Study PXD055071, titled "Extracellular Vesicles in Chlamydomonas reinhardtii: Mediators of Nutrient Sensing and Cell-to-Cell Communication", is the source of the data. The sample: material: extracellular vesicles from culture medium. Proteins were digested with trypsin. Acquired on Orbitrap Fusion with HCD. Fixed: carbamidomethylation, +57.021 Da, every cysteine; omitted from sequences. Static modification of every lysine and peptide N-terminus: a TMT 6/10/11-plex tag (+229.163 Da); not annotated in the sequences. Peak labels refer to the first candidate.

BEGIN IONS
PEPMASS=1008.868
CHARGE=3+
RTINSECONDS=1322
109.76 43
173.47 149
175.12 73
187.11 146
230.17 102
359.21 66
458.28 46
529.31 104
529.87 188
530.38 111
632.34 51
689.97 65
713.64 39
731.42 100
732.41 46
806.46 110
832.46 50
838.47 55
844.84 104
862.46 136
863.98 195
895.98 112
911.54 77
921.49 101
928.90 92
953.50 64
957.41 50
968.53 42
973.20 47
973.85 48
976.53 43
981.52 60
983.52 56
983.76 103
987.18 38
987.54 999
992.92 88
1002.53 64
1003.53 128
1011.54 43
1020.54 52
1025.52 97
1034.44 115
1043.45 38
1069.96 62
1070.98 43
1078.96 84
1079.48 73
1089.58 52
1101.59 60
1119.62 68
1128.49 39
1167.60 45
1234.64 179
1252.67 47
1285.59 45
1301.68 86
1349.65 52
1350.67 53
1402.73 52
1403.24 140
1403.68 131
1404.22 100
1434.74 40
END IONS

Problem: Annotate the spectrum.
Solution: 175.12 y1, 230.17 cleaved tag, 359.21 b1, 458.28 b2, 529.31 y5, 632.34 b4, 731.42 b5, 806.46 y13-CH4SO(2+), 832.46 b6, 838.47 y13(2+), 863.98 y14-CH4SO(2+), 895.98 y14(2+), 911.54 y9-CH4SO, 921.49 y15-CH4SO(2+), 953.50 y15(2+), 987.54 prec-CH4SO(3+), 1002.53 b8-H2O, 1020.54 b8, 1025.52 b15(2+), 1101.59 b9-H2O, 1119.62 b9, 1234.64 b10, 1349.65 b11, 1350.67 b11 M+1

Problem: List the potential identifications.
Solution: EVSSVTSTVN(+0.98)DVEKDM(+15.99)VTVPGTVR
Confidence in the match: 98%
Runners-up: -

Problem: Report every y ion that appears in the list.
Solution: y1, y5, y13, y14 and y15.

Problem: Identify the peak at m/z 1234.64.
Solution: That's b10 at m/z 1234.64, in other words the first 10 residues (EVSSVTSTVN), charge 1+.

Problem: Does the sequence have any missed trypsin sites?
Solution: Missed cleavage count: 1; located after K14.

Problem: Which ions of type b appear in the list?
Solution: b1, b2, b4, b5, b6, b8, b9, b10, b11 and b15.